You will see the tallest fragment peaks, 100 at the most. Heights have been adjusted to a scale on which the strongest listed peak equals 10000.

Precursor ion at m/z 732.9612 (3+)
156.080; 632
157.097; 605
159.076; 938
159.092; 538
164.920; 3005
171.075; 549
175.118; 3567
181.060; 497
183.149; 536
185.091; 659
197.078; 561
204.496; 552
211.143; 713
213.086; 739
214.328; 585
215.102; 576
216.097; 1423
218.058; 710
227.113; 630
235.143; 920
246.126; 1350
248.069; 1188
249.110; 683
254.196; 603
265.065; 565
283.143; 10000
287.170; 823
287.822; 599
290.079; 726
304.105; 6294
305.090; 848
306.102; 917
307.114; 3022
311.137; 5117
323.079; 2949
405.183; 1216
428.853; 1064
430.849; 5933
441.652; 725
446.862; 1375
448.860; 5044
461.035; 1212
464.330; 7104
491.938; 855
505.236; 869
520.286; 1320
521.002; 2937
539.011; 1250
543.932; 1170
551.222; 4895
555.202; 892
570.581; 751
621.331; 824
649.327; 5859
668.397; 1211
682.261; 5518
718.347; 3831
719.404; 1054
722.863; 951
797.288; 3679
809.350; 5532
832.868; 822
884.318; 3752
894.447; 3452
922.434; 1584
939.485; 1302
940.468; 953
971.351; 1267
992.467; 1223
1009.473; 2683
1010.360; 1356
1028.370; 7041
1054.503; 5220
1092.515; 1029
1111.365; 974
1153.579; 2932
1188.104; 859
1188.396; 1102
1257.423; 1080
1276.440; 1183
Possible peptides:
#1 SRYLEC[Carbamidomethyl]ISC[Carbamidomethyl]GSSDMSC[Carbamidomethyl]ER (confidence 99%)
Calculated mass: 2195.8704 Da
Matched intensity: 36%
Protein: Urokinase plasminogen activator surface receptor (PLAUR, Q03405)
Observed mass: 2195.862 Da
Residues the ladder does not order: S1-L4, S15-E17
Interpreted peaks:
y1 175.118
y4 551.222
y5 682.261
y6 797.288
y7 884.318
y8 971.351
y9 1028.370
y10 1188.396
b4 520.286
b5 649.327
b6 809.350
b6++ 405.183
b7 922.434
b8 1009.473
b8++ 505.236
y9-H2O 1010.360
y11-H2O 1257.423
b2-NH3 227.113
a5 621.331
a7 894.447
internal SC[Carbamidomethyl]G 305.090

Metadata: The material is from Homo sapiens. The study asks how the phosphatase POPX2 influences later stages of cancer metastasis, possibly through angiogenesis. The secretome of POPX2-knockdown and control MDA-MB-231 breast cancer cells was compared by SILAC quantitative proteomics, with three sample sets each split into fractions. Recorded for this sample: strain: MDA-MB-231; material: conditioned medium (secretome); method: SILAC, Q Exactive. Enzyme: trypsin. Tandem mass spectra were obtained by HCD.